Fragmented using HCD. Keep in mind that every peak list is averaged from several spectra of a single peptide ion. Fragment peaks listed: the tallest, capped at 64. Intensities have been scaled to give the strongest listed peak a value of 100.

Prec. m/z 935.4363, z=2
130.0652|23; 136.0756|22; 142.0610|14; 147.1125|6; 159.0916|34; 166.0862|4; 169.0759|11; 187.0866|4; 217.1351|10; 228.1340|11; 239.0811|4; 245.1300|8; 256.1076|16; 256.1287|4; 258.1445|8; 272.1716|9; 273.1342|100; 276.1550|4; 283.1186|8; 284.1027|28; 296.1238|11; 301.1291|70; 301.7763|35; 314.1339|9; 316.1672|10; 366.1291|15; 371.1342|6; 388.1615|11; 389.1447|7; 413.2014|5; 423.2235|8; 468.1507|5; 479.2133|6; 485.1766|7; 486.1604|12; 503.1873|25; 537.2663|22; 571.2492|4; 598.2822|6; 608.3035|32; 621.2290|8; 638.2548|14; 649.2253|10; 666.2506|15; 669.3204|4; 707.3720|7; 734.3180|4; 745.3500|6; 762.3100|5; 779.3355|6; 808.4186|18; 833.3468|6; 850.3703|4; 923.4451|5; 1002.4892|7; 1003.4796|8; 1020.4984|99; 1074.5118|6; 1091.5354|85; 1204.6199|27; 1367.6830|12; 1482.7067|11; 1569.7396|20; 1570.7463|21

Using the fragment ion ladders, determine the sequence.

Precursor m/z 935.4363, charge 2+, neutral mass 1868.858 Da.

The y series is read from the C-terminus and starts from water plus a proton (19.018):
y1 147.1125: +128.0947 = K
y2 276.1550: +129.0425 = E
y3 423.2235: +147.0685 = F
y4 537.2663: +114.0428 = N
y5 608.3035: +71.0372 = A
y6 707.3720: +99.0685 = V
y7 808.4186: +101.0466 = T
y8 923.4451: +115.0265 = D
y9 1020.4984: +97.0533 = P
y10 1091.5354: +71.0370 = A
y11 1204.6199: +113.0845 = L/I
y12 1367.6830: +163.0631 = Y
y13 1482.7067: +115.0237 = D
y14 1569.7396: +87.0329 = S
From the final y ion to the whole peptide (MH+): 300.13 = perhaps H + Y, or N + W (order unknown)

b series, read from the N-terminus, starting from a proton (1.007):
b2 301.1291: +300.1218 = perhaps H + Y, or N + W (order unknown)
b3 388.1615: +87.0324 = S
b4 503.1873: +115.0258 = D
b5 666.2506: +163.0633 = Y
b6 779.3355: +113.0849 = L/I
b7 850.3703: +71.0348 = A

Sequence with mass gaps: <gap 300.1218>SDYLAPDTVANFEK. Read L as L or I.

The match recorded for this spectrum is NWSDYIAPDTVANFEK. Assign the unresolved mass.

Gap 300.1218 -> NW (300.122)
Peptide mass: 1868.858 Da (calculated).

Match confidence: 99%
Peaks accounted for: 147.1125 [y1]; 276.1550 [y2]; 423.2235 [y3]; 537.2663 [y4]; 608.3035 [y5]; 707.3720 [y6]; 808.4186 [y7]; 923.4451 [y8]; 1020.4984 [y9]; 1091.5354 [y10]; 1204.6199 [y11]; 1367.6830 [y12]; 1482.7067 [y13]; 1569.7396 [y14]; 301.1291 [b2]; 388.1615 [b3]; 503.1873 [b4]; 666.2506 [b5]; 779.3355 [b6]; 850.3703 [b7]; 258.1445 [y2-H2O]; 1002.4892 [y9-H2O]; 1003.4796 [y9-NH3]; 1074.5118 [y10-NH3]; 283.1186 [b2-H2O]; 284.1027 [b2-NH3]; 371.1342 [b3-NH3]; 485.1766 [b4-H2O]; 486.1604 [b4-NH3]; 649.2253 [b5-NH3]; 762.3100 [b6-NH3]; 833.3468 [b7-NH3]; 273.1342 [a2]; 638.2548 [a5]; 296.1238 [internal-PDT-H2O]; 314.1339 [internal-PDT]; 366.1291 [internal-SDY]; 389.1447 [internal-WSD]; 413.2014 [internal-PDTV]; 479.2133 [internal-SDYI]; 598.2822 [internal-PDTVAN]; 136.0756 [Imm-Y]; 159.0916 [Imm-W]; 1570.7463 [y14+i]